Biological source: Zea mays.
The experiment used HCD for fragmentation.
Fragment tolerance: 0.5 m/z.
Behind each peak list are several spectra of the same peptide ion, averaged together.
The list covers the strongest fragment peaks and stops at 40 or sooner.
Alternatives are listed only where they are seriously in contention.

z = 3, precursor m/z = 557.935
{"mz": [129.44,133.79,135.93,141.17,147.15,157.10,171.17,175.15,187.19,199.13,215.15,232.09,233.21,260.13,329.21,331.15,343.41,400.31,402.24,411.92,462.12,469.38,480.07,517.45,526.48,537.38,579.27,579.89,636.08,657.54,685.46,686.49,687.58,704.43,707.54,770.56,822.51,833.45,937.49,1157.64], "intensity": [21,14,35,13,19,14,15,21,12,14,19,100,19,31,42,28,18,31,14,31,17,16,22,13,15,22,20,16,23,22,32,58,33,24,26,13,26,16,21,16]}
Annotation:
175.15  y1
232.09  y2
329.21  y3
400.31  y4
537.38  y5
822.51  y8
411.92  y8++
937.49  y9
469.38  y9++
1157.64  y11
579.27  y11++
636.08  y12++
260.13  b2
331.15  b3
402.24  b4
157.10  y1-H2O
215.15  y2-NH3
135.93  Imm-Y
Sequences that fit:
- C[+57.0215]VAALGYDN[+0.9840]GLHAPGR, very strong
Formula: C71H110N22O23S | Theoretical neutral mass: 1670.7835 Da | Bond coverage: 11 of 15 | Stretches of unproven order: C1-V2, G6-Y7, N9-L11